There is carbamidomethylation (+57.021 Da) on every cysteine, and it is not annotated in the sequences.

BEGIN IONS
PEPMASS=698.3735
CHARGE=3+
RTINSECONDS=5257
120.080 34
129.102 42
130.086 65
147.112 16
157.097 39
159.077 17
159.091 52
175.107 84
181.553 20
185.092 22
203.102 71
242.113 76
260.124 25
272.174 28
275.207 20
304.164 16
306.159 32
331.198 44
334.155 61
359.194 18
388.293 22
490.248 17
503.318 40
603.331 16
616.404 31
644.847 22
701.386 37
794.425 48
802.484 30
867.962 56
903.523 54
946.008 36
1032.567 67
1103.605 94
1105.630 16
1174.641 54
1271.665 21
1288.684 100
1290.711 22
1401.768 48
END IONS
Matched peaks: y1 (147.112), y2 (275.207), y3 (388.293), y4 (503.318), y5 (616.404), y6 (802.484), y7 (903.523), y8 (1032.567), y9 (1103.605), y10 (1174.641), y11 (1288.684), y11^2 (644.847), y12 (1401.768), y12^2 (701.386), y13^2 (794.425), y14^2 (867.962), y16^2 (946.008), b2 (203.102), b3 (260.124), b4 (359.194), y1-H2O (129.102), y1-NH3 (130.086), y11-NH3 (1271.665), b2-H2O (185.092), b3-H2O (242.113), a2 (175.107), a4 (331.198), GV internal (157.097), TG internal (159.077), GVF internal (304.164), FW-CO internal (306.159), FW internal (334.155), imm(F) (120.080), imm(W) (159.091)
Possible sequences:
#1 TTGVFWLNAAETWIDIKK (confidence 99%)
Modifications: none; Molecular formula: C99H149N23O27; Precursor error: -0.3 ppm; Explained intensity: 93%; Bond coverage: 16 of 17; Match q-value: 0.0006; Protein match: GANAB (LSAA_11616, A0A7R8HA48); Residues: 58-75; Protein's organism: Lepeophtheirus salmonis; Neutral mass: 2092.099 Da

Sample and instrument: The sample under study is from Lepeophtheirus salmonis. Sample details: material: cement (egg string material); time: adult female; extract: SDS-PAGE gel band at 100 kDa. Protease for the digest: trypsin. Run on Orbitrap Eclipse, fragmented with HCD.